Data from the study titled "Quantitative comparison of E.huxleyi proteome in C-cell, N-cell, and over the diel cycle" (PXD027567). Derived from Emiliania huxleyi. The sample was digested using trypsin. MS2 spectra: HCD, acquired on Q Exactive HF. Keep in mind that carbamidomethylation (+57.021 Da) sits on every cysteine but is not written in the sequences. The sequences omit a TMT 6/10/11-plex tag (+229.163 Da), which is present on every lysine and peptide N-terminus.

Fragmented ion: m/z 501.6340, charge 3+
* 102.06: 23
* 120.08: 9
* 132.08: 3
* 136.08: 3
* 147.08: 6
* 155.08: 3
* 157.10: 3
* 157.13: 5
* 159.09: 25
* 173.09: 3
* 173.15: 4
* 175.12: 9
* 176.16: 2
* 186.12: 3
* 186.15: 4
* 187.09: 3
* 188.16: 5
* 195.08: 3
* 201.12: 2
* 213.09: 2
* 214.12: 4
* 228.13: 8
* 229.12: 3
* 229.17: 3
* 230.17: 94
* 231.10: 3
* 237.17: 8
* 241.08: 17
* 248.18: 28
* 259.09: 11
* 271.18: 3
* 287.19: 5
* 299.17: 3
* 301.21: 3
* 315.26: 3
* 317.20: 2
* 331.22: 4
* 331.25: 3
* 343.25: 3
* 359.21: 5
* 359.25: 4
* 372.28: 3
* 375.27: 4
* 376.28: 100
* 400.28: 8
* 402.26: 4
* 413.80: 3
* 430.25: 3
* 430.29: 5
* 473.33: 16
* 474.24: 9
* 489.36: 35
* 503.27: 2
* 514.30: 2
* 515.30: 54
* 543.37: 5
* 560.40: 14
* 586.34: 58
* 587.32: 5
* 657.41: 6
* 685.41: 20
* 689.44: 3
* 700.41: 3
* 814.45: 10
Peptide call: GLDAVEEALK, 99%
PTMs: only the fixed ones | Molecular formula: C61[13C]8H117N13[15N]2O21 | Precursor mass error: +2.9 ppm | Explained intensity: 68% | Bonds covered: 9 of 9 | Neutral mass: 1501.880 Da
Fragment assignments: y1 at 376.28; cleaved tag at 230.17; b4 at 586.34; b3 at 515.30; y2 at 489.36; immonium E at 102.06; b5 at 685.41; EE-H2O internal at 241.08; y3 at 560.40; EE internal at 259.09; b6 at 814.45; b2 at 400.28; a5 at 657.41; b1 at 287.19; y3-NH3 at 543.37; y1-NH3 at 359.25; EE-CO internal at 231.10; LD internal at 229.12; y4 at 689.44; a2 at 372.28; LD-CO internal at 201.12